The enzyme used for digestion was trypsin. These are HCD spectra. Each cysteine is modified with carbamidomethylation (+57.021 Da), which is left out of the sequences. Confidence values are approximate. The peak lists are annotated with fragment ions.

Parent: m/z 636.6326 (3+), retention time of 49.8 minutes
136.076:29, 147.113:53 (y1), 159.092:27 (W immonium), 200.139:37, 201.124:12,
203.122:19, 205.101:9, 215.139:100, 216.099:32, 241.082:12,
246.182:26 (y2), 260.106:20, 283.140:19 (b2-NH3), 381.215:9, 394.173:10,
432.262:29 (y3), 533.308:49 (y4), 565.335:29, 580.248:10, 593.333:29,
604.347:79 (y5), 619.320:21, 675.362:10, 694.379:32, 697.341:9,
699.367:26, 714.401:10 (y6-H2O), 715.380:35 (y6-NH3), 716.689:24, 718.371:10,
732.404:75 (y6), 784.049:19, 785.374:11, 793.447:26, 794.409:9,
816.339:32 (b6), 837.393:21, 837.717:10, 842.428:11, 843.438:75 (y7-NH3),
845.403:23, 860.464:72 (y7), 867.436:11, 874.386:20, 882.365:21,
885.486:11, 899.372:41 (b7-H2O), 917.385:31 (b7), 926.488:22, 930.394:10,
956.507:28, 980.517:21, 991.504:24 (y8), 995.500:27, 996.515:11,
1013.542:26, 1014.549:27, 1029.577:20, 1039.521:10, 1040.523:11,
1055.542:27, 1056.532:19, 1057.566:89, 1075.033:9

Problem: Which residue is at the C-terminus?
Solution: It is lysine (K).

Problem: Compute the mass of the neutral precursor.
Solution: Multiplying (m/z − 1.00728) by 3 gives a neutral mass of 1906.876 Da.

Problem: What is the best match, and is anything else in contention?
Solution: [+43.0058]-KQEEEETMQQATWVK (prob. 99%)

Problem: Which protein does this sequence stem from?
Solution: Nucleosome-remodeling factor subunit BPTF (BPTF, Q12830), residues 995 to 1009.

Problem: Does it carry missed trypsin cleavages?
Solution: 1, located after K1.

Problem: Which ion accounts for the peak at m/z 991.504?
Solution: m/z 991.504 corresponds to y8, i.e. the last 8 residues (MQQATWVK), charge 1+.

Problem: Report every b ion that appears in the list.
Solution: b6 and b7.